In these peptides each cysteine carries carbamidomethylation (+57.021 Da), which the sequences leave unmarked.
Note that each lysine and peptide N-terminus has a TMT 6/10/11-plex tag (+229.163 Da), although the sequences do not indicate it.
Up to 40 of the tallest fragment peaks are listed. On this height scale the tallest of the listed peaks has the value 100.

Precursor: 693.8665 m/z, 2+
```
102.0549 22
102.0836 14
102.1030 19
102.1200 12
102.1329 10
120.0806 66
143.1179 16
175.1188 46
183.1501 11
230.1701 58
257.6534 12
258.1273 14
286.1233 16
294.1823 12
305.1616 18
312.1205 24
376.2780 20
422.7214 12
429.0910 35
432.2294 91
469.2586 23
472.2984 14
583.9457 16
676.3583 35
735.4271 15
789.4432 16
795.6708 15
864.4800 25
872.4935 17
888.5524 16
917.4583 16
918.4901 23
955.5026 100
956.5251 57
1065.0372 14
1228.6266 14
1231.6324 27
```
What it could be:
* SDPFLEFFR: 99%
Modified residues: only the fixed ones
Error: +0.1 ppm
Share of listed intensity explained: 51%
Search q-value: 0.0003
Protein match: Copine-1 (Cpne1, D4A1R8)
Organism: Rattus norvegicus
Measured neutral mass: 1385.718 Da
Interpreted peaks: 102.0549 -> immonium E; 120.0806 -> immonium F; 175.1188 -> y1; 230.1701 -> tag ion; 305.1616 -> y2-NH3; 432.2294 -> b2; 469.2586 -> y3; 676.3583 -> b4; 789.4432 -> b5; 918.4901 -> b6; 955.5026 -> y7

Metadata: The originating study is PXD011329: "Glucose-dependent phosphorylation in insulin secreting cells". The sample was sourced from Rattus norvegicus. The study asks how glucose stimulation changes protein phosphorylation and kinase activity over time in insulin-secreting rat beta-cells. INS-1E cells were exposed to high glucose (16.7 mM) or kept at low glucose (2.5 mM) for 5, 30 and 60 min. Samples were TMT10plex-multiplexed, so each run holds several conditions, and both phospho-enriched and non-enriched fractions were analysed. Experimental condition: strain: INS-1E; material: cell lysate; medium: Krebs-Ringer bicarbonate HEPES buffer; multiplexed conditions: high glucose 16.7 mM and low glucose 2.5 mM at 5, 30 and 60 min. Proteolysis: trypsin. The data come from LTQ Orbitrap Elite.